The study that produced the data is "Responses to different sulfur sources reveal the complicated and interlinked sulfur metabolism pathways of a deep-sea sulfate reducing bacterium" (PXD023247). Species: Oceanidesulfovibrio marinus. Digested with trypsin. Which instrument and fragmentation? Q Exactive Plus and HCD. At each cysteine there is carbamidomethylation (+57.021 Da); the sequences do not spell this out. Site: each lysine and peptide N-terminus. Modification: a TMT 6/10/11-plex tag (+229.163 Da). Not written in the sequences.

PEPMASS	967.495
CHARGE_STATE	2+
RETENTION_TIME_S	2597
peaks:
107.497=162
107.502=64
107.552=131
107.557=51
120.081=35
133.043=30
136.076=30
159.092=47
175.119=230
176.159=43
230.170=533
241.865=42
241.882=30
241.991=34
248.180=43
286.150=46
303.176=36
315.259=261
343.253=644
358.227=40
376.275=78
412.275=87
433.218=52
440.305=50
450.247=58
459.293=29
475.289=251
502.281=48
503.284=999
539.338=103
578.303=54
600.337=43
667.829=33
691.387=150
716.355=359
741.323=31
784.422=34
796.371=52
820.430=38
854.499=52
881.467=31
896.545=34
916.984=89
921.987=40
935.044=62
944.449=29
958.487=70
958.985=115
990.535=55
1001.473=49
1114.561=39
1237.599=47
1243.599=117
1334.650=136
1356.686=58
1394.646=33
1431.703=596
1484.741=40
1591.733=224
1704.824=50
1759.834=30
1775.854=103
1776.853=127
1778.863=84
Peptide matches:
1. LCPPSCGLEIQFQR [confident, 99%]
PTMs: only the fixed ones
Monoisotopic mass: 1932.9753 Da
Backbone bonds with an ion: 13 of 13
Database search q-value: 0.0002
Neutral mass: 1932.975 Da
Order not shown by the fragments: none
Fragment assignments: 175.119 y1 +R | 303.176 y2 +Q | 450.247 y3 +F | 578.303 y4 +Q | 691.387 y5 +I | 820.430 y6 +E | 990.535 y8 +GL | 1237.599 y10 +SC | 1334.650 y11 +P | 667.829 y11^2 | 1431.703 y12 +P | 716.355 y12^2 | 1591.733 y13 +C | 796.371 y13^2 | 343.253 b1 +L | 503.284 b2 +C | 600.337 b3 +P | 784.422 b5 +PS | 944.449 b6 +C | 1001.473 b7 +G | 1114.561 b8 +L | 1243.599 b9 +E | 1356.686 b10 +I | 1484.741 b11 +Q | 286.150 y2-NH3 | 433.218 y3-NH3 | 315.259 a1 | 475.289 a2 | 958.487 p-H2O^2 | 958.985 p-NH3^2 | 120.081 imm(F) | 133.043 imm(C(cam)) | 230.170 cleaved tag